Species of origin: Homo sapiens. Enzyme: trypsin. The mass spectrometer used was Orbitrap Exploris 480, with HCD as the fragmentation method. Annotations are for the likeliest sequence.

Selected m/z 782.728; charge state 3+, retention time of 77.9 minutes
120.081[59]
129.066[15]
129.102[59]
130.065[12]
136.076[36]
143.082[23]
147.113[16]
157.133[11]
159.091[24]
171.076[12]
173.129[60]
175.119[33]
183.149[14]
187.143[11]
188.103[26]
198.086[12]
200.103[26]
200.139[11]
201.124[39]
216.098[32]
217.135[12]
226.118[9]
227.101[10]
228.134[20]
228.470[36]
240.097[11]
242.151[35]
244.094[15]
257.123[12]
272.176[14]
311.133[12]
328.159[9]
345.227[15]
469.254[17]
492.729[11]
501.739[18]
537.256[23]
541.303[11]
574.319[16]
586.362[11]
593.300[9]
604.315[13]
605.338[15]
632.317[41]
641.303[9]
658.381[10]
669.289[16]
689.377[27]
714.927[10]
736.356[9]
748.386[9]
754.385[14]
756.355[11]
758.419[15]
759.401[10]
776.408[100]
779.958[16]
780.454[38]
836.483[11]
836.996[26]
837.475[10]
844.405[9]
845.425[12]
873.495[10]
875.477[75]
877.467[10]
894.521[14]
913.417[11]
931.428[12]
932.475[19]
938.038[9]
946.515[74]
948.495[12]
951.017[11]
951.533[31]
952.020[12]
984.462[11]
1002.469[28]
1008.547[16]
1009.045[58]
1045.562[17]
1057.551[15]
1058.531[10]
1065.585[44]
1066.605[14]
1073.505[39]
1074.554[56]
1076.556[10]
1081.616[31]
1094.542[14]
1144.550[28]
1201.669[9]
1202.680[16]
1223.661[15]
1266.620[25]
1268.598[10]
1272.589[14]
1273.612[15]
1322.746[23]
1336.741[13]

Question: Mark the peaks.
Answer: 175.119 y_1+; 345.227 y_3+; 586.362 y_5+; 689.377 y_6+; 776.408 y_7+; 875.477 y_8+; 946.515 y_9+; 1074.554 y_10+; 469.254 b_4+; 632.317 b_5+; 844.405 b_7+; 931.428 b_8+; 1002.469 b_9+; 501.739 b_9++; 1073.505 b_10+; 537.256 b_10++; 1144.550 b_11+; 1272.589 b_12+; 736.356 b_14++; 1057.551 y_10-NH3+; 593.300 y_11-NH3++; 913.417 b_8-H2O+; 984.462 b_9-H2O+; 492.729 b_9-H2O++; 328.159 int AQQ; 120.081 imm F; 136.076 imm Y

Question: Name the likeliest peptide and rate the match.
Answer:
1. AFLHYPDSAAAQQAVSCLQGLR, 0.99

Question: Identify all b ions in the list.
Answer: b4, b5, b7, b8, b9, b10, b11, b12 and b14.